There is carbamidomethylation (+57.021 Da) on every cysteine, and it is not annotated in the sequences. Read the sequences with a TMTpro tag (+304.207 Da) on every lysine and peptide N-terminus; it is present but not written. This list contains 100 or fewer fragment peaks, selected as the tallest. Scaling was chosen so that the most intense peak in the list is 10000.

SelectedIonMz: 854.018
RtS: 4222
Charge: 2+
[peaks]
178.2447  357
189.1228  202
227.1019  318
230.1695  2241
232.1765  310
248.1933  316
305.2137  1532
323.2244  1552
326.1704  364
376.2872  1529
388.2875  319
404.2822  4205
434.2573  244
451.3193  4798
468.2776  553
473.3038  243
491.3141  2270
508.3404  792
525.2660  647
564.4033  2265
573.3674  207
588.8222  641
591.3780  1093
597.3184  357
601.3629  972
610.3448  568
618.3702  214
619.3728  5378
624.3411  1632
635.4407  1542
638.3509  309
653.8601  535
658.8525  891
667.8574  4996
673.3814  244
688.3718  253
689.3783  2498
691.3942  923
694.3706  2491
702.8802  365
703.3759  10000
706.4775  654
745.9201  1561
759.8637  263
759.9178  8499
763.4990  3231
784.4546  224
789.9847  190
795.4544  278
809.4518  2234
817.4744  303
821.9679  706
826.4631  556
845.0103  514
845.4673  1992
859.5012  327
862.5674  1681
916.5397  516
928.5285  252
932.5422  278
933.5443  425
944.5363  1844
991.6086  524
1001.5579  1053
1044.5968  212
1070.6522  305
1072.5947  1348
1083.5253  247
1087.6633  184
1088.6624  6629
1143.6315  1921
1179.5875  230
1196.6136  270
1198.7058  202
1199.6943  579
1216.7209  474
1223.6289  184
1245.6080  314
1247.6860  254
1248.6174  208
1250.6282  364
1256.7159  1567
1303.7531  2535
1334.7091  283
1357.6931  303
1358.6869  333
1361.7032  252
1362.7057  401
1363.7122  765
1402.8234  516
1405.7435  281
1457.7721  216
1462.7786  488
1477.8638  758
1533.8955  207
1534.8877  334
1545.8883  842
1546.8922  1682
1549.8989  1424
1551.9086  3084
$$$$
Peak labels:
| m/z | ion |
|---|---|
| 227.1019 | int PE |
| 305.2137 | whole tag |
| 326.1704 | int PEV |
| 376.2872 | a1 |
| 404.2822 | b1 |
| 451.3193 | y1 |
| 473.3038 | b2-H2O |
| 491.3141 | b2 |
| 525.2660 | int PEVGAA |
| 564.4033 | y2 |
| 591.3780 | a3 |
| 601.3629 | b3-H2O |
| 619.3728 | b3 |
| 635.4407 | y3 |
| 706.4775 | y4 |
| 763.4990 | y5 |
| 817.4744 | a5 |
| 845.0103 | precursor-H2O^2 |
| 845.4673 | b5 |
| 862.5674 | y6 |
| 916.5397 | a6 |
| 944.5363 | b6 |
| 991.6086 | y7 |
| 1001.5579 | b7 |
| 1044.5968 | a8 |
| 1070.6522 | y8-H2O |
| 1072.5947 | b8 |
| 1088.6624 | y8 |
| 1143.6315 | b9 |
| 1198.7058 | y9-H2O |
| 1199.6943 | y9-NH3 |
| 1216.7209 | y9 |
| 1256.7159 | b10 |
| 1303.7531 | y10 |
Suggested sequence: VSQPEVGAAIK
Confidence: firm
Elemental formula: C64[13C]14H133N15[15N]4O22
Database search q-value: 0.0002
Organism: Homo sapiens
Neutral mass: 1706.021 Da
Order taken from the database: none

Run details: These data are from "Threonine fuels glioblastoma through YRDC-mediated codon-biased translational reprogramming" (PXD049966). Sample: Homo sapiens. Sample conditions: strain: GSC456; material: glioblastoma stem cells; health: glioblastoma; fraction: 04. Proteins were subjected to digestion with trypsin. For these measurements the instrument was Orbitrap Fusion Lumos and fragmentation was done by HCD.